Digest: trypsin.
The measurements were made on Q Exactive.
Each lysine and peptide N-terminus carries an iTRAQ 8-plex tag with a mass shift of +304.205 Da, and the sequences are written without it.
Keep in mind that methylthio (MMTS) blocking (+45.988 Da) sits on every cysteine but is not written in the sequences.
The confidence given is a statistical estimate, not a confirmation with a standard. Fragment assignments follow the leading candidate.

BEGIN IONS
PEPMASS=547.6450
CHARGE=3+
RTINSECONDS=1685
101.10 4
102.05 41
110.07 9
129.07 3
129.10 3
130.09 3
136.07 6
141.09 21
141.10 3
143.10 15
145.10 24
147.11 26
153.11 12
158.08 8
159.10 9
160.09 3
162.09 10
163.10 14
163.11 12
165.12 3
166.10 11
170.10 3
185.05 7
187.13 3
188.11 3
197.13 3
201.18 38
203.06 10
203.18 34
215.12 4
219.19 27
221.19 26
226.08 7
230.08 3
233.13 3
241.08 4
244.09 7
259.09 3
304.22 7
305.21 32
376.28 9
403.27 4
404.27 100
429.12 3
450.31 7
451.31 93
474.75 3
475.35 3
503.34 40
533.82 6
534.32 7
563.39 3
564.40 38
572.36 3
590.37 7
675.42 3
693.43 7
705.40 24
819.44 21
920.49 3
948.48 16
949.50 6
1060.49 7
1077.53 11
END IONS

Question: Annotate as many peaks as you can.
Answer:
* 102.05 = E immonium
* 185.05 = internal-SD-H2O
* 203.06 = internal-SD
* 226.08 = internal-NE-H2O
* 230.08 = internal-DN
* 241.08 = internal-EE-H2O
* 244.09 = internal-NE
* 259.09 = internal-EE
* 305.21 = intact tag
* 376.28 = a1
* 404.27 = b1
* 451.31 = y1
* 475.35 = a2
* 503.34 = b2
* 564.40 = y2
* 572.36 = b3-H2O
* 590.37 = b3
* 675.42 = y3-H2O
* 693.43 = y3
* 705.40 = b4
* 819.44 = b5
* 920.49 = a6
* 948.48 = b6
* 1060.49 = b7-NH3
* 1077.53 = b7

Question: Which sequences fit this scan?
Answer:
1. VVSDNEELK	very high, 99%

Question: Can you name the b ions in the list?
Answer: b1, b2, b3, b4, b5, b6 and b7.

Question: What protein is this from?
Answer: Snake venom 5'-nucleotidase (T4D_16498, A0A0V1FTI9), residues 142 to 150; number of other genes with the same peptide: 3.

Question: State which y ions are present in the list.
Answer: y1, y2 and y3.